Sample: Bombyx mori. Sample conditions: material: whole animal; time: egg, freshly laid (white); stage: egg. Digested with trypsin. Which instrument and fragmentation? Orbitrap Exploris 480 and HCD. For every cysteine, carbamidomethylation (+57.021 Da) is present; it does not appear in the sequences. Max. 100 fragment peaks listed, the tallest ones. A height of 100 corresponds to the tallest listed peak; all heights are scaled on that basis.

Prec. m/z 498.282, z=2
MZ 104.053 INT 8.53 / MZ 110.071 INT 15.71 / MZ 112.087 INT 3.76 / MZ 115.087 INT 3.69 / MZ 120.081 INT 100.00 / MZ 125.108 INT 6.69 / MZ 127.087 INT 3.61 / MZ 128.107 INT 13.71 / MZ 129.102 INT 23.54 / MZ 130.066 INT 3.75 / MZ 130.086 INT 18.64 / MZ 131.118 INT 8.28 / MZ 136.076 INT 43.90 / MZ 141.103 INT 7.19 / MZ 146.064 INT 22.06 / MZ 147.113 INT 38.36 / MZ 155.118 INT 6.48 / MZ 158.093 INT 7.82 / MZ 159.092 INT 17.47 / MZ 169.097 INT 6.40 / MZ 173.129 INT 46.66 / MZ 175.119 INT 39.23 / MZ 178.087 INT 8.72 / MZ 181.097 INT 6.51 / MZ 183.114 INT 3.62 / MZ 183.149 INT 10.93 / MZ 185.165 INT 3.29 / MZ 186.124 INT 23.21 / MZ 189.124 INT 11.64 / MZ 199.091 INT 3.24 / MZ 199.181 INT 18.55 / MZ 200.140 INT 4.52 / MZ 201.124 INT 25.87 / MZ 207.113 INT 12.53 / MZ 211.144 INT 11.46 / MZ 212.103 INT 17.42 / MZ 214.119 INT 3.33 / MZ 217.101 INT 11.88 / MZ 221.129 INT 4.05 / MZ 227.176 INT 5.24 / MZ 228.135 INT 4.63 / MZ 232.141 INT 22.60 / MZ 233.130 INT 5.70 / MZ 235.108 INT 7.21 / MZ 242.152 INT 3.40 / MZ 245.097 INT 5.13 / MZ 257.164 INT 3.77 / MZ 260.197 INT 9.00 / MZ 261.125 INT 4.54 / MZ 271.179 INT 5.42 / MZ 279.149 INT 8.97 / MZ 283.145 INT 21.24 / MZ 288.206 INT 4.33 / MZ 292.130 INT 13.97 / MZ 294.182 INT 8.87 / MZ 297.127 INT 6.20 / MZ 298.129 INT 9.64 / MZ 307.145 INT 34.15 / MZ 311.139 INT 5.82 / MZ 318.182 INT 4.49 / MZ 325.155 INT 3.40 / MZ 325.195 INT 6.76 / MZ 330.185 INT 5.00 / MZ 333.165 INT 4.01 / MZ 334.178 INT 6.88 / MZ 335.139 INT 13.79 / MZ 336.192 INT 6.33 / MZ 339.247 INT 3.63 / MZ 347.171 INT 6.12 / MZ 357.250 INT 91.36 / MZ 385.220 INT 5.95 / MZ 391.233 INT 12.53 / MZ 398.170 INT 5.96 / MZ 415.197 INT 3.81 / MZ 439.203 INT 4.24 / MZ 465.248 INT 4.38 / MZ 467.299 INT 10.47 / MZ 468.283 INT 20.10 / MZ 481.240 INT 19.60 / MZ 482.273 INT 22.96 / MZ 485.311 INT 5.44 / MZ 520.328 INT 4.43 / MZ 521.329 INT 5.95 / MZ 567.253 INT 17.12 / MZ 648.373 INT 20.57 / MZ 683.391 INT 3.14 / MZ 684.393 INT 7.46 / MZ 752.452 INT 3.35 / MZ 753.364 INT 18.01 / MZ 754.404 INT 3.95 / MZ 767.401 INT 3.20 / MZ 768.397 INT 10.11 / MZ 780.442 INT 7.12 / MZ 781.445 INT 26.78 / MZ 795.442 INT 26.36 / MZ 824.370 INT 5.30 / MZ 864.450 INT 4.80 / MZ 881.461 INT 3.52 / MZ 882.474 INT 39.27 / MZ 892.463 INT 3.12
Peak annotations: 147.113 is y1; 260.197 is y2; 357.250 is y3; 485.311 is y4; 648.373 is y5; 795.442 is y6; 882.474 is y7; 201.124 is b2; 129.102 is y1-H2O; 130.086 is y1-NH3; 467.299 is y4-H2O; 468.283 is y4-NH3; 183.114 is b2-H2O; 330.185 is b3-H2O; 173.129 is a2; 398.170 is internal SFY; 120.081 is Imm-F; 136.076 is Imm-Y
Best hit: LSFYQPLK [99%]
Modified residues: none
Bond coverage: 7 of 7
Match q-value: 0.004
Measured neutral mass: 994.549 Da